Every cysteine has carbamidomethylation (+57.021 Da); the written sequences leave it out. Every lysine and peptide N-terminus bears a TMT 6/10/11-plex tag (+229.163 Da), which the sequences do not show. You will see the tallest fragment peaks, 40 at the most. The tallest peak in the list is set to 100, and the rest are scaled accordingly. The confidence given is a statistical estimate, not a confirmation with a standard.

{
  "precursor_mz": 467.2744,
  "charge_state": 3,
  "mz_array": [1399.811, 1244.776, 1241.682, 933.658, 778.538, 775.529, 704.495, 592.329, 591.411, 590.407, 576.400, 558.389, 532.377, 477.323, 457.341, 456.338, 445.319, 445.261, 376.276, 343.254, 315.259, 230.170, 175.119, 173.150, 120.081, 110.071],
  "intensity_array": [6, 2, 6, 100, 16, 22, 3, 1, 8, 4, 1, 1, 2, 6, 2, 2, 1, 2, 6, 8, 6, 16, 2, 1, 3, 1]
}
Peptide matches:
1) TNFFEKR | 90%
Modifications: only the fixed ones
Elemental formula: C59[13C]8H104N14[15N]2O16
Calculated mass: 1398.8025 Da
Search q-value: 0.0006
What each peak is: 120.081: F immonium, 175.119: y1, 230.170: cleaved tag, 445.261: b2, 532.377: y2, 592.329: b3, 1399.811: p

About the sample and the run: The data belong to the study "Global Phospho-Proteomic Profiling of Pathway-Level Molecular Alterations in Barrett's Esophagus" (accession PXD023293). This one is from Homo sapiens. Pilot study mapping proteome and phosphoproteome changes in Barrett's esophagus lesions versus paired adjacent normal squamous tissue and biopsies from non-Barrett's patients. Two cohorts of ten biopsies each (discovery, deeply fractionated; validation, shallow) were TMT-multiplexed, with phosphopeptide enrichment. Sample details: material: esophageal biopsy; multiplexed: Barrett's esophagus, paired adjacent normal and non-Barrett's control biopsies. The digest was prepared with trypsin. The instrument used was Q Exactive HF-X. The software merged each recognised isotope cluster into one peak at charge 1.